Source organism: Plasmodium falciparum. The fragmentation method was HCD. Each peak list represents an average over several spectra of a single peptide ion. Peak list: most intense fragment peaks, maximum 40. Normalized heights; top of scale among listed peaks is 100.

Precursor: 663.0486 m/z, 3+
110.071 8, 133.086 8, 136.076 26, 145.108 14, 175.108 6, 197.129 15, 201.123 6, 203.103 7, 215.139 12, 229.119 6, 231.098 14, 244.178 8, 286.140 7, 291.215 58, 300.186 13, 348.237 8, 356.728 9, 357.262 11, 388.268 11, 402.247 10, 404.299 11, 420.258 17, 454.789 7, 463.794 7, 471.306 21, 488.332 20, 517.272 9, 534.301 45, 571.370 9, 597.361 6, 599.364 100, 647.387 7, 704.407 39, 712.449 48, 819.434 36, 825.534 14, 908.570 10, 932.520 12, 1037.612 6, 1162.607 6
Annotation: 291.22 -> y1 | 420.26 -> y2 | 534.30 -> y3 | 647.39 -> y4 | 704.41 -> y5 | 819.43 -> y6 | 932.52 -> y7 | 1162.61 -> y9 | 244.18 -> b1 | 357.26 -> b2 | 471.31 -> b3 | 599.36 -> b4 | 712.45 -> b5 | 825.53 -> b6 | 402.25 -> y2-H2O | 517.27 -> y3-NH3 | 908.57 -> b7-H2O | 1037.61 -> b8-H2O | 571.37 -> a4 | 197.13 -> int(LT-H2O) | 201.12 -> int(ID-CO) | 203.10 -> int(TE-CO) | 215.14 -> int(LT) | 229.12 -> int(ID) | 231.10 -> int(TE) | 286.14 -> int(IDG) | 145.11 -> cleaved tag
Best candidate: (+144.10)-VINQILTEIDGINEK(+144.10)
Confidence in the match: firm, 99%
Formula: C82[13C]6H151N21[15N]2O28
Calculated mass: 1986.1241 Da
Explained intensity: 80%
From protein: Putative cell division cycle ATPase (PF07_0047, P46468)
Organism: Plasmodium falciparum